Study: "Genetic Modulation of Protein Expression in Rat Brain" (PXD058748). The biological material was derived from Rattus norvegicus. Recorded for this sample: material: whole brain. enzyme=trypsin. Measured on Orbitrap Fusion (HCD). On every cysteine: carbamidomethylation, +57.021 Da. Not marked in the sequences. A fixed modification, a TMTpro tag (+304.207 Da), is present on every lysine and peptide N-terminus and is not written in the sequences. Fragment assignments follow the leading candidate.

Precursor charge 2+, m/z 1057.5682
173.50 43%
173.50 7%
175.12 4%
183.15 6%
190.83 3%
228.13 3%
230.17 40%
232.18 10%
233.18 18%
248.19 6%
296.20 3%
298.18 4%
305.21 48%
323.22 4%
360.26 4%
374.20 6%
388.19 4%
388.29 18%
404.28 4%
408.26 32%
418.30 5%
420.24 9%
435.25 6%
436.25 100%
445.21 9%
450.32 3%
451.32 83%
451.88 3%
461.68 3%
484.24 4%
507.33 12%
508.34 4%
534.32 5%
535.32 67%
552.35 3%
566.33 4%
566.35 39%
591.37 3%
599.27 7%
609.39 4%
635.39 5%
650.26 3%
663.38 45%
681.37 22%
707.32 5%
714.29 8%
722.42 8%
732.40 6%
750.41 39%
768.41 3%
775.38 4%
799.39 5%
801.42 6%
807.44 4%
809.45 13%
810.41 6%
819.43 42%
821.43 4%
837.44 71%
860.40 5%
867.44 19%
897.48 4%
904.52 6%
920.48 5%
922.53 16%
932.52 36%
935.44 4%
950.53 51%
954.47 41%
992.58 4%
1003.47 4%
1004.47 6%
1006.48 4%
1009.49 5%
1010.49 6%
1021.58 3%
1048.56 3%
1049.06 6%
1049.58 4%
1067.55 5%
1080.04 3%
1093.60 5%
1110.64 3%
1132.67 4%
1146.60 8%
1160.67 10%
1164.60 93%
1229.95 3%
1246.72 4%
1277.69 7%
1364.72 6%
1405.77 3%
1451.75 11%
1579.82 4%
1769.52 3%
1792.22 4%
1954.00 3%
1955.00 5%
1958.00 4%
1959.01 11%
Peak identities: y1 at 451.32, y2 at 566.35, y3 at 681.37, y4 at 810.41, y5 at 867.44, y6 at 954.47, y7 at 1067.55, y8 at 1164.60, y9 at 1277.69, y10 at 1364.72, y11 at 1451.75, y12 at 1579.82, b1 at 436.25, b2 at 535.32, b3 at 663.38, b4 at 750.41, b5 at 837.44, b6 at 950.53, b8 at 1160.67, y8-H2O at 1146.60, b4-H2O at 732.40, b5-H2O at 819.43, b6-H2O at 932.52, a1 at 408.26, a2 at 507.33, a3 at 635.39, a4 at 722.42, a5 at 809.45, a6 at 922.53, a8 at 1132.67, parent-H2O^2 at 1048.56, parent-NH3^2 at 1049.06, int VQ at 228.13, int SLP at 298.18, int PISGE at 484.24, int PISGED at 599.27, tag ion at 305.21
Assignment: MVQSSLPISGEDDK
Est. probability: 99%
Mods: only the fixed ones | Molecular formula: C78[13C]14H154N18[15N]4O31S | Theoretical neutral mass: 2113.1222 Da | Precursor mass error: -0.2 ppm | Intensity explained: 71% | Source protein: Coiled coil domain containing 88A (Ccdc88a, A0ABK0LW68) | Protein's organism: Rattus norvegicus | Neutral mass: 2113.122 Da